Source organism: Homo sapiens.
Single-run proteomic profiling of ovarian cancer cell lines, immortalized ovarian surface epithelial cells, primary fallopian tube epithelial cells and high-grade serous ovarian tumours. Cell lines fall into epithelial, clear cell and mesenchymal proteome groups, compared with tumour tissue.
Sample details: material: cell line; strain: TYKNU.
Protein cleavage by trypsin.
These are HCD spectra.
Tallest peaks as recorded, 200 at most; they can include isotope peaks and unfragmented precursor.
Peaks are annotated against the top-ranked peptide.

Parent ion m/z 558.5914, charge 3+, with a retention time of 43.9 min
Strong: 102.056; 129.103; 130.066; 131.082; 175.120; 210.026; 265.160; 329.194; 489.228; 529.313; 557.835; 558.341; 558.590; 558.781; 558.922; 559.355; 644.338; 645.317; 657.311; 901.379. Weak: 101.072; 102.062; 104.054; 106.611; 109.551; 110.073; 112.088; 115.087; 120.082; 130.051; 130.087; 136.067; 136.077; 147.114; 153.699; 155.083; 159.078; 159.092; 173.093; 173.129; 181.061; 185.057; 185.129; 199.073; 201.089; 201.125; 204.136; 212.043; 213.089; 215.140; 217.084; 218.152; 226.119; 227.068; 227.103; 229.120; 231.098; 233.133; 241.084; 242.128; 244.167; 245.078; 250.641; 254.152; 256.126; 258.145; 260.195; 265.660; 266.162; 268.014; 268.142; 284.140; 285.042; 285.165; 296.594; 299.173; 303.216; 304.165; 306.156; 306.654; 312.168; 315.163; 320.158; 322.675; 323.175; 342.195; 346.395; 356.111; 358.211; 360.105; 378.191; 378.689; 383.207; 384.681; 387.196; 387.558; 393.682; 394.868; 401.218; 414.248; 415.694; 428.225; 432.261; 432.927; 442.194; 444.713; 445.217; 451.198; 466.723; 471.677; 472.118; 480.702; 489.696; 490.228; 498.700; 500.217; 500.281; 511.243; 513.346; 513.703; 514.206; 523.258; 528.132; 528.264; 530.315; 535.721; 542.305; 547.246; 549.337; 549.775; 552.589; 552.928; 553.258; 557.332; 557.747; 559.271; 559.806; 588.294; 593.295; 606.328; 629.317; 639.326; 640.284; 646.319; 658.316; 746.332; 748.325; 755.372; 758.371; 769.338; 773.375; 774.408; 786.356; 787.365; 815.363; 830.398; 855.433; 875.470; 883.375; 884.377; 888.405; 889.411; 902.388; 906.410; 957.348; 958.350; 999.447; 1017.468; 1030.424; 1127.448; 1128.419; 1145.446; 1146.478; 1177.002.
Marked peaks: 147.114 y1 +K | 303.216 y2 +R | 432.261 y3 +E | 529.313 y4 +P | 265.160 y4++ | 644.338 y5 +D | 322.675 y5++ | 773.375 y6 +E | 387.196 y6++ | 888.405 y7 +D | 444.713 y7++ | 1017.468 y8 +E | 1146.478 y9 +E | 285.165 b2 +QR | 342.195 b3 +G | 528.264 b4 +W | 657.311 b5 +E | 786.356 b6 +E | 393.682 b6++ | 901.379 b7 +D | 451.198 b7++ | 1030.424 b8 +E | 1145.446 b9 +D | 129.103 y1-H2O | 130.087 y1-NH3 | 414.248 y3-H2O | 755.372 y6-H2O | 378.191 y6-H2O++ | 999.447 y8-H2O | 500.217 y8-H2O++ | 268.142 b2-NH3 | 511.243 b4-NH3 | 256.126 b4-NH3++ | 640.284 b5-NH3 | 320.158 b5-H2O++ | 769.338 b6-NH3 | 384.681 b6-H2O++ | 883.375 b7-H2O | 442.194 b7-H2O++ | 1127.448 b9-H2O | 1128.419 b9-NH3 | 101.072 a1 | 629.317 a5 | 552.589 prec-H2O+++ | 558.590 prec+++ | 213.089 internal-DP | 217.084 internal-ED-CO | 227.068 internal-ED-H2O | 227.103 internal-PE | 245.078 internal-ED | 360.105 internal-DED | 383.207 internal-PER | 102.056 immonium E | 112.088 immonium R-NH3 | 159.092 immonium W | 265.660 y4++ isotope | 266.162 y4++ 2nd isotope | 323.175 y5++ isotope | 378.689 y6-H2O++ isotope | 445.217 y7++ isotope | 530.315 y4 isotope | 552.928 prec-H2O+++ isotope | 553.258 prec-H2O+++ 2nd isotope | 558.922 prec+++ isotope | 658.316 b5 isotope | 787.365 b6 isotope | 884.377 b7-H2O isotope | 889.411 y7 isotope | 902.388 b7 isotope
Candidate: QRGWEEDEDPERK, confident, 99%
Modified residues: none | Chemical formula: C69H104N22O27 | Theoretical neutral mass: 1672.7441 Da | Error: +4.9 ppm | Explained intensity: 50% | Residues whose order the peaks leave open: Q1-R2